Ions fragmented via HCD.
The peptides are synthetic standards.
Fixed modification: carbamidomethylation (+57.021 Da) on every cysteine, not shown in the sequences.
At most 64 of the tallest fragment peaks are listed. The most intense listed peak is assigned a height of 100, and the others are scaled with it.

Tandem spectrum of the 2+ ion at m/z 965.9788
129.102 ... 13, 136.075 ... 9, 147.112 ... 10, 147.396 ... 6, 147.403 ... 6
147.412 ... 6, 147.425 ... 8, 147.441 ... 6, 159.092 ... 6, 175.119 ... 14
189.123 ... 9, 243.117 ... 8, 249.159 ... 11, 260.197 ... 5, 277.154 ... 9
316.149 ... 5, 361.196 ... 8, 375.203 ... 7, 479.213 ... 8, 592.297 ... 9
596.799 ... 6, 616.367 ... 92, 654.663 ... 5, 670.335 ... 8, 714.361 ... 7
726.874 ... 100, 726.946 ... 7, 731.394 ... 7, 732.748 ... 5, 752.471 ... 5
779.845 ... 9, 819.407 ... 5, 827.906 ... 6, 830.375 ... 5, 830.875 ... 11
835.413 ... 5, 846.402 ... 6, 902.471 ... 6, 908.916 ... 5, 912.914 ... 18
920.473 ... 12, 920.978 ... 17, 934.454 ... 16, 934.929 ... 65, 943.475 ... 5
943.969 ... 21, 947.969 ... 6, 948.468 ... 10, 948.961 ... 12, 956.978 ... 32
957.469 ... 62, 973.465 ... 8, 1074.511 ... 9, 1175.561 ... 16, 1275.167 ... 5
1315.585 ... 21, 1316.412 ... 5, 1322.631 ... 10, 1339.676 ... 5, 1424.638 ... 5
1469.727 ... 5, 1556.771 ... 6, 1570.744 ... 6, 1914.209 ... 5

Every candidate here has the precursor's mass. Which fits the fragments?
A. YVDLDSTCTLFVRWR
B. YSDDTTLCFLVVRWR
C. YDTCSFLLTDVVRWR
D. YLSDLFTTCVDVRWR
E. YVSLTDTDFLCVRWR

D

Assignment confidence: 0.99
Peak assignments: immonium Y (136.075); immonium W (159.092); y1 (175.119); a2 (249.159); b2 (277.154); internal-LSD (316.149); y2 (361.196); b4 (479.213); b5 (592.297); y9²⁺ (596.799); y4 (616.367); y10²⁺ (670.335); y5-NH3 (714.361); y11²⁺ (726.874); y5 (731.394); y13²⁺ (827.906); precursor-H2O²⁺ (956.978); precursor-NH3²⁺ (957.469); y7-NH3 (973.465); y8-NH3 (1074.511); y9-NH3 (1175.561); b11 (1315.585); y10-NH3 (1322.631); b13 (1570.744)